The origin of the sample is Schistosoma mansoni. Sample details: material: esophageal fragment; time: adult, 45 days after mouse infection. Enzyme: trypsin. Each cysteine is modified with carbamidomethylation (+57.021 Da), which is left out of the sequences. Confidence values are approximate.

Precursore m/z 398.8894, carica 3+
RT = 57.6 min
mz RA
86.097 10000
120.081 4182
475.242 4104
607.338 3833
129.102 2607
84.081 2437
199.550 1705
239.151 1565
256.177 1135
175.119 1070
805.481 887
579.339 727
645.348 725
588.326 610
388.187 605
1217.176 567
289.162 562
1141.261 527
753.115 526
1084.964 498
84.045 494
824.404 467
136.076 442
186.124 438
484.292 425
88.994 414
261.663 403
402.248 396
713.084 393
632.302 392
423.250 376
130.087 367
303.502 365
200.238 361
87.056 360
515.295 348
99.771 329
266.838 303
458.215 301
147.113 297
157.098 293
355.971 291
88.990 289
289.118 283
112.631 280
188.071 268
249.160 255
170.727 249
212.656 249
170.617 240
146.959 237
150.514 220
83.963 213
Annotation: y3 at 475.242 | y4 at 588.326 | y5 at 645.348 | b2 at 256.177 | b5 at 607.338 | y3-NH3 at 458.215 | b2-NH3 at 239.151 | b2-NH3^2 at 120.081 | a5 at 579.339 | imm. L/I at 86.097 | imm. N at 87.056
Leading candidate: VRFFGINRW, 0.99
Modified residues: none | Elemental formula: C58H83N17O11 | Calculated monoisotopic mass: 1193.6458 Da | Mass error: +0.5 ppm | Bonds covered: 4 of 8 | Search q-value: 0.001 | Source protein: ORM1-like protein 2 (A0A5K4FFK7) | Protein's organism: Schistosoma mansoni | Measured neutral mass: 1193.646 Da